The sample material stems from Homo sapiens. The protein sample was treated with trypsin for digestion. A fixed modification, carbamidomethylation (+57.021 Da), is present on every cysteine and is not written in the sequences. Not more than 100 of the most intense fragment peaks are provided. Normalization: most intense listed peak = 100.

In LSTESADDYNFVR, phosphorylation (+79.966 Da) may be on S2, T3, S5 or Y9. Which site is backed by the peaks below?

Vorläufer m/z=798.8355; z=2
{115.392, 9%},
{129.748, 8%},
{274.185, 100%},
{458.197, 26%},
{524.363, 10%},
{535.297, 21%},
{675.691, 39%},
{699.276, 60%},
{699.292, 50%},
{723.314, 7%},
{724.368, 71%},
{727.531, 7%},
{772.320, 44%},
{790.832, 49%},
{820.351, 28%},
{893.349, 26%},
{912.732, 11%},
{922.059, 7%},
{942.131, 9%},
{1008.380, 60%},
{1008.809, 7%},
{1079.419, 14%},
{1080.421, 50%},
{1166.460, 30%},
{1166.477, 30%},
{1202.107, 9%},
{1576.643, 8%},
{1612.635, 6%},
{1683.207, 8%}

The ion evidence from y6 at 893.349, y7 at 1008.380 and y8 at 1079.419 matches a modified Y9 and not a modification on S5. A modification at Y9 accounts for y6 at 893.349, y7 at 1008.380 and y9 at 1166.460, whereas one at T3 does not. Putting the modification on Y9 matches y6 at 893.349, y7 at 1008.380 and y9 at 1166.460; putting it on S2 does not. The site is Y9: LSTESADDY(+79.97)NFVR.

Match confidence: 99%
Matched peaks: y2 = 274.19, y4 = 535.30, y6 = 893.35, y7 = 1008.38, y8 = 1079.42, y9 = 1166.46